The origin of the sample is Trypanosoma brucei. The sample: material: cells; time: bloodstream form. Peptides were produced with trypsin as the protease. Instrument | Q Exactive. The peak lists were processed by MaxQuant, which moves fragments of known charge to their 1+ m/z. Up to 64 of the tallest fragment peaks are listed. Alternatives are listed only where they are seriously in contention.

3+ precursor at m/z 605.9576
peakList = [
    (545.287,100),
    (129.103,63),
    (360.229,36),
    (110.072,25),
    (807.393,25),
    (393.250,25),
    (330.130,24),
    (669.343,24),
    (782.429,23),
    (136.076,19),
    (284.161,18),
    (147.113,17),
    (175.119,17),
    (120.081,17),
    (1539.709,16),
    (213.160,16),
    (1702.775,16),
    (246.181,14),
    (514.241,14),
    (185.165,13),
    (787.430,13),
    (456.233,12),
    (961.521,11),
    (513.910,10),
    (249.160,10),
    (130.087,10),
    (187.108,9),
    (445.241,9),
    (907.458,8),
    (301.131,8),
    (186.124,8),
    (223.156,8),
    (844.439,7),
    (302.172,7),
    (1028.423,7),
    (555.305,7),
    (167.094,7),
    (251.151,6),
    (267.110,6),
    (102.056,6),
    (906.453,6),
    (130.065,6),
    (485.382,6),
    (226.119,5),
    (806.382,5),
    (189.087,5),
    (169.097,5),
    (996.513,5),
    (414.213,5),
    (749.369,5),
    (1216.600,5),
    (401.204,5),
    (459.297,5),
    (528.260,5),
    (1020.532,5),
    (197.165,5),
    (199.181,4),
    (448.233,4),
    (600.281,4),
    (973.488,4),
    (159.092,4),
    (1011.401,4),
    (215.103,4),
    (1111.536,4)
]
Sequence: IYHEWNEGGK[+57.0215]PC[+57.0215]LR (prob. 0.65)
What each peak is: [(102.056, "imm(E)"), (110.072, "imm(H)"), (136.076, "imm(Y)"), (159.092, "imm(W)"), (175.119, "y1"), (249.160, "a2"), (414.213, "b3"), (448.233, "y3"), (513.910, "y12+++"), (514.241, "y12+++ isotope"), (528.260, "y4-NH3"), (545.287, "y4"), (600.281, "p-NH3+++"), (787.430, "y6"), (844.439, "y7"), (973.488, "y8"), (1539.709, "y12"), (1702.775, "y13")]